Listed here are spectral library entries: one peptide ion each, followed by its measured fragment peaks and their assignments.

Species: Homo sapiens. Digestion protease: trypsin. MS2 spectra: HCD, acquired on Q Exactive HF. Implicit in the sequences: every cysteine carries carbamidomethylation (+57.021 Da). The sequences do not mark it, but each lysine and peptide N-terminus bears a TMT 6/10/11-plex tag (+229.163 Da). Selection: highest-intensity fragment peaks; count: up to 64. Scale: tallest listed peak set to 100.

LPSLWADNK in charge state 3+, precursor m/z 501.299
110.072	7	?
120.081	11	?
132.081	15	?
136.076	6	?
141.066	4	?
141.102	7	?
159.077	3	?
159.092	100	imm W
160.076	2	?
169.076	3	?
169.097	7	?
170.060	7	?
171.113	4	?
173.150	4	?
181.097	2	?
186.153	4	?
187.087	11	?
188.160	3	?
199.108	2	?
207.113	3	?
208.032	6	?
213.102	3	?
229.167	3	?
230.170	80	whole tag
230.176	7	?
252.134	4	?
301.207	4	?
313.244	4	?
315.259	18	a1
330.233	3	?
339.166	3	?
343.254	49	b1
358.228	7	?
376.276	36	y1
414.291	9	?
417.266	4	?
427.250	3	?
440.307	4	b2
445.261	18	?
473.292	7	y2-17
490.318	27	y2
499.344	9	a3
509.329	11	b3-18
523.344	5	?
527.339	41	b3
527.374	9	?
530.350	5	?
540.335	3	?
558.345	15	?
588.319	2	y3-17
594.419	3	?
605.346	21	y3
610.377	9	?
610.413	3	?
612.428	26	a4
622.412	6	b4-18
640.424	29	b4
640.460	5	?
676.382	14	y4
681.413	5	?
697.444	3	?
726.432	2	?
778.466	4	?
896.503	2	?
Conf.: 99%

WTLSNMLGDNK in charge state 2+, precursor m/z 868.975
110.072	13	?
120.081	9	?
136.076	5	?
138.055	2	?
158.092	3	?
159.092	3	imm W
169.097	2	?
173.150	9	?
175.119	7	?
175.156	3	?
176.160	5	?
176.166	2	?
183.149	3	?
186.153	7	?
188.160	7	?
208.191	5	?
208.209	3	?
229.167	4	?
230.170	100	whole tag
230.177	15	?
313.244	2	?
376.276	16	y1
384.297	3	?
388.254	10	a1
416.249	17	b1
442.250	6	?
473.271	5	?
473.292	3	y2-17
489.301	4	a2
489.361	2	?
490.319	25	y2
499.271	2	?
499.288	2	b2-18
517.297	16	b2
584.361	3	?
602.388	3	a3
605.347	3	y3
612.353	5	?
630.381	7	b3
662.367	10	y4
717.413	7	b4
725.439	7	?
771.381	2	?
775.452	6	y5
803.463	2	a5
813.447	3	b5-18
831.456	13	b5
838.523	4	?
906.491	4	y6
934.505	2	a6
962.497	7	b6
966.584	3	?
1012.520	3	?
1020.539	2	y7
1075.579	4	b7
1107.564	5	y8
1247.632	4	b9
1295.710	8	?
1321.698	3	y10
1577.906	3	?
1578.811	3	?
1579.823	4	?
1581.828	3	?
1582.829	5	?
Conf.: 99%

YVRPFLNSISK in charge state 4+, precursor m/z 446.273
110.072	5	?
120.081	4	imm F
136.076	2	imm Y
139.050	1	?
156.077	4	?
157.061	2	?
167.045	2	?
167.056	2	?
173.129	2	?
173.150	1	?
176.160	1	?
184.072	1	?
188.160	2	?
217.134	6	PF-28 internal
230.170	23	whole tag
230.176	2	?
232.158	1	y2^2
239.150	2	?
245.129	3	PF internal
248.181	2	?
324.705	5	b3^2
343.254	1	?
359.028	3	?
360.028	9	?
364.718	6	b4-17^2
365.238	1	a1
373.231	2	b4^2
376.276	20	y1
393.234	6	b1
424.255	1	?
432.768	15	?
462.304	3	?
463.308	100	y2
489.310	24	?
492.302	6	b2
502.816	2	?
503.308	6	b6^2
509.328	2	?
511.821	5	?
537.819	4	?
546.332	13	?
551.816	2	b7-17^2
560.329	20	b7^2
576.392	2	y3
580.843	2	?
581.337	2	?
589.344	1	?
589.848	45	?
594.840	6	b8-18^2
603.845	5	b8^2
606.382	3	?
631.377	17	b3-17
648.403	2	b3
847.503	3	?
875.498	11	b5-17
892.525	2	b5
949.526	1	?
962.526	1	?
988.583	2	b6-17
1020.564	3	?
1021.563	5	?
1023.572	4	?
1024.573	4	?
1119.654	2	b7
Conf.: 99%

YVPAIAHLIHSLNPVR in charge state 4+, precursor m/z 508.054
110.072	100	imm H
136.076	3	imm Y
136.087	3	?
141.102	3	PA-28 internal
158.092	4	y1-17
166.061	6	?
169.097	3	PA internal
169.134	7	VP-28 internal
173.129	9	?
175.119	23	y1
178.134	3	?
181.108	7	AH-28 internal
192.077	6	?
197.128	4	VP internal
209.103	27	AH internal
223.155	12	HL-28 internal
225.098	4	HS internal
230.170	20	whole tag
230.177	3	?
251.150	20	HL internal
257.161	3	y2-17
274.187	3	y2
295.181	2	?
304.176	3	?
322.187	25	IAH internal
338.182	5	IHS internal
341.690	2	?
346.224	8	?
354.214	12	y3-17
364.234	7	HLI internal
365.239	12	a1
371.240	21	y3
376.275	3	?
392.229	4	?
393.234	47	b1
402.728	4	y7-18^2
411.733	5	y7^2
435.271	6	IAHL internal
441.318	3	?
452.225	4	HSLN internal
464.307	12	a2
468.258	11	y4-17
477.292	3	?
485.283	19	y4
490.277	3	PAIAH internal
491.289	18	b7^2
492.302	79	b2
496.252	2	?
547.832	8	b8^2
589.354	6	b3
598.367	10	y5
604.375	3	b9^2
632.397	11	a4
660.392	48	b4
685.399	18	y6
705.384	3	?
745.480	3	a5
773.476	11	b5
804.449	4	y7-18
805.435	3	y7-17
822.458	21	y7
844.513	30	b6
935.543	19	y8
1048.626	9	y9
Conf.: 99%

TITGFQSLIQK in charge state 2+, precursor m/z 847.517
110.072	39	?
120.081	34	imm F
136.076	11	?
138.055	4	?
141.102	4	?
155.082	9	?
169.097	4	?
173.150	8	?
175.156	4	?
176.160	7	?
181.097	6	?
186.153	7	?
188.160	11	?
212.103	4	?
230.171	100	whole tag
230.177	19	?
238.118	4	?
248.181	25	?
248.187	10	?
249.108	4	?
287.192	9	?
303.223	16	a1
313.208	5	?
323.172	5	?
329.246	5	?
331.218	35	b1
340.191	7	?
376.276	32	y1
382.735	8	?
384.297	7	?
396.733	7	?
416.307	10	a2
426.292	5	b2-18
444.302	18	b2
467.334	6	?
487.308	8	y2-17
487.786	12	?
504.335	26	y2
525.299	4	?
545.350	13	b3
566.402	4	?
602.372	18	b4
617.419	17	y3
643.404	6	?
679.375	6	?
721.445	9	a5
730.503	7	y4
749.440	13	b5
764.464	5	?
766.467	5	?
792.460	5	?
817.535	11	y5
849.503	4	a6
877.499	15	b6
895.156	5	?
936.536	5	a7
946.519	9	b7-18
964.531	16	b7
1049.622	5	a8
1059.604	7	b8-18
1077.615	9	b8
1149.682	5	y8
1190.699	7	b9
1250.732	5	y9
Conf.: 99%